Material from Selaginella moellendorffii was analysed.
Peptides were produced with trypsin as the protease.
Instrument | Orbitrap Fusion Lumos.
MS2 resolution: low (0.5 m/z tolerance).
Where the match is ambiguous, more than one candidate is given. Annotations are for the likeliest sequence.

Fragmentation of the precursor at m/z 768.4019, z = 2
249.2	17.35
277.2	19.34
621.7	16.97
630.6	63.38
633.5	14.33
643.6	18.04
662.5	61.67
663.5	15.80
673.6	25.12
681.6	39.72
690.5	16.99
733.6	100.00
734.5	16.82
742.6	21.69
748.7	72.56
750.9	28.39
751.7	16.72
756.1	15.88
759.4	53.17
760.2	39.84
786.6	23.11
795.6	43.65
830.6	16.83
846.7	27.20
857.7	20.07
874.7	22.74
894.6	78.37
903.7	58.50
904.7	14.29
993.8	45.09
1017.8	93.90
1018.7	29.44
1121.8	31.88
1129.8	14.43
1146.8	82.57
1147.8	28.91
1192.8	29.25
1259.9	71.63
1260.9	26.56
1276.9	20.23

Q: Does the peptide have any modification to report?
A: None to report.

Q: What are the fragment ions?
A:
y12-H2O++ 621.7
y12++ 630.6
b5 633.5
y6 662.5
y6 iso1 663.5
b6-NH3 673.6
b6 690.5
y7 733.6
y7 iso1 734.5
prec-H2O++ 759.4
b7-NH3 786.6
y8 846.7
b8-NH3 857.7
b8 874.7
y9 903.7
y9 iso1 904.7
y10 1017.8
y10 iso1 1018.7
y11-NH3 1129.8
y11 1146.8
y11 iso1 1147.8
y12 1259.9
y12 iso1 1260.9
b12 1276.9

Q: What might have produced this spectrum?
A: YLLENGLASEADLK (99%)

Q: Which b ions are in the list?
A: b5, b6, b8 and b12.

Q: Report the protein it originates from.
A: Pyruvate dehydrogenase E1 component subunit alpha (SELMODRAFT_227859, D8RDB6), residues 362 to 375 (other genes whose proteins hold it: 1).

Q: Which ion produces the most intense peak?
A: It is y7 at m/z 733.6: the last 7 residues (ASEADLK), charge 1+.